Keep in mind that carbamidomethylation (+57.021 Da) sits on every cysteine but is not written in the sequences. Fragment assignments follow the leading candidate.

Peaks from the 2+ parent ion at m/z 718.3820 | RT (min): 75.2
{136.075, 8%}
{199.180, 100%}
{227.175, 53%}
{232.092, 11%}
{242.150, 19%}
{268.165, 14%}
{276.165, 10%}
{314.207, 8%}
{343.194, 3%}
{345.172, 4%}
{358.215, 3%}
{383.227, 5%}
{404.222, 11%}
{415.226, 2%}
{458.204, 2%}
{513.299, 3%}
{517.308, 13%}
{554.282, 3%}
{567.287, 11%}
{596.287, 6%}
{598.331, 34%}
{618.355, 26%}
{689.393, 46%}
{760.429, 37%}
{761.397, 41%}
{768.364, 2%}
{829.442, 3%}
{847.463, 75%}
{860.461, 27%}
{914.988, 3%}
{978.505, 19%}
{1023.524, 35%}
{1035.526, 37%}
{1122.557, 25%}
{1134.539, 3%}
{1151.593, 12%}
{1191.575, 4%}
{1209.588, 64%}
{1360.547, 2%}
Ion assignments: 276.165 = y2 +TR, 404.222 = y3 +Q, 517.308 = y4 +L, 618.355 = y5 +T, 689.393 = y6 +A, 760.429 = y7 +A, 847.463 = y8 +S, 978.505 = y9 +M, 1035.526 = y10 +G, 1122.557 = y11 +S, 1209.588 = y12 +S, 227.175 = b2 +LL, 314.207 = b3 +S, 415.226 = y8-H2O 2+, 1191.575 = y12-H2O, 596.287 = y12-H2O 2+, 383.227 = b4-H2O, 199.180 = a2, 232.092 = internal SSG, 242.150 = internal LQ, 343.194 = internal TLQ
Proposed sequence: LLSSGMSAATLQTR
ID confidence: 99%
Calculated mass: 1434.7501 Da
Cleavages seen: 11 of 13
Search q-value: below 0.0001
Protein match: Putative aldehyde dehydrogenase family 7 member A1 homolog (alh-9, P46562)
Protein positions: 4-17
Protein's organism: Caenorhabditis elegans

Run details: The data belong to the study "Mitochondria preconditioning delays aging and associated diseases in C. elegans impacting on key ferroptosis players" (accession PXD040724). Material from Caenorhabditis elegans was analysed. Conditions of this sample: material: whole worms; extract: tryptic digest of worm lysate. Protease for the digest: trypsin. Instrument: Q Exactive.